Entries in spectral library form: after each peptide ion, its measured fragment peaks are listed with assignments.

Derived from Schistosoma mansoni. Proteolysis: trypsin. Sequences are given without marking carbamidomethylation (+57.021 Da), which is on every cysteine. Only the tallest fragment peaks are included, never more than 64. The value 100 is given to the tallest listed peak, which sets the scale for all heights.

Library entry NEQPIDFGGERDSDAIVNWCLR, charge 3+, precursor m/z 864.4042
183.149 | 6 "int. PI-CO"
185.056 | 3
189.069 | 4
199.072 | 6
201.123 | 2
211.144 | 2 "int. PI"
216.098 | 19 "a2+"
226.082 | 13 "b2-H2O+"
227.066 | 3 "b2-NH3+"
240.098 | 4 "int. EQ-H2O"
244.093 | 24 "b2+"
258.108 | 3 "int. EQ"
260.106 | 3
261.120 | 9
268.093 | 4
296.088 | 3
320.087 | 3
326.171 | 6 "int. PID"
327.113 | 2
337.114 | 6
338.099 | 9
354.141 | 5 "b3-H2O+"
355.125 | 8 "b3-NH3+"
372.151 | 24 "b3+"
415.209 | 3
431.208 | 3 "y3-NH3+"
437.204 | 4
448.234 | 4 "y3+"
634.314 | 8 "y4+"
644.348 | 18
717.281 | 3
731.332 | 4 "y5-NH3+"
748.356 | 22 "y5+"
759.375 | 17
847.424 | 28 "y6+"
872.459 | 10
959.492 | 35
979.373 | 3
987.453 | 6
1031.546 | 55 "y8+"
1072.575 | 11
1112.025 | 3
1164.562 | 3
1166.054 | 3 "y20-NH3++"
1189.514 | 28
1233.603 | 14 "y10+"
1260.546 | 5
1300.536 | 5
1348.627 | 4 "y11+"
1349.640 | 4 "y11+ 13C"
1371.579 | 4
1373.618 | 5
1472.699 | 7
1484.654 | 2
1573.307 | 6
1731.780 | 2
1747.819 | 10 "y15+"
1835.886 | 3
1894.888 | 31 "y16+"
2009.918 | 15 "y17+"
2122.981 | 7 "y18+"
2203.029 | 4 "y19-NH3+"
2220.055 | 100 "y19+"
2331.082 | 6 "y20-NH3+"
How sure: 99%

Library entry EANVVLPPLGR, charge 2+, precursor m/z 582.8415
84.045 | 7 "imm E-H2O"
84.081 | 10
86.097 | 60 "imm L/I"
87.056 | 13 "imm N"
102.055 | 5 "a1+"
110.071 | 10
112.087 | 5 "imm R-NH3"
115.087 | 12
120.081 | 24
129.102 | 12
130.086 | 5
136.076 | 10
143.082 | 10
147.113 | 8
157.109 | 4 "y1-H2O+"
161.092 | 6
165.102 | 4
173.092 | 5 "a2+"
175.119 | 20 "y1+"
183.076 | 11 "b2-H2O+"
186.088 | 4 "int. AN"
186.124 | 8 "int. NV-CO"
189.087 | 5
197.128 | 4
201.087 | 5 "b2+"
201.123 | 4
214.118 | 6 "int. NV"
236.041 | 6
288.203 | 8
297.120 | 29 "b3-H2O+"
298.098 | 7
313.188 | 6 "int. NVV"
315.130 | 22 "b3+"
332.193 | 5
351.166 | 5
368.194 | 16
383.229 | 5
386.204 | 7 "a4+"
388.256 | 5
396.188 | 13 "b4-H2O+"
414.199 | 10 "b4+"
429.210 | 4
435.271 | 11
442.276 | 6 "y4+"
446.235 | 8
450.235 | 4
479.298 | 8
522.303 | 12 "y5-NH3+"
535.324 | 7
539.330 | 100 "y5+"
550.297 | 4
559.322 | 6
652.415 | 75 "y6+"
730.355 | 11
751.483 | 92 "y7+"
762.448 | 6
787.427 | 5
850.552 | 8 "y8+"
877.421 | 5
890.508 | 6
932.375 | 4
977.542 | 6
1008.516 | 10
1164.615 | 17
How sure: 99%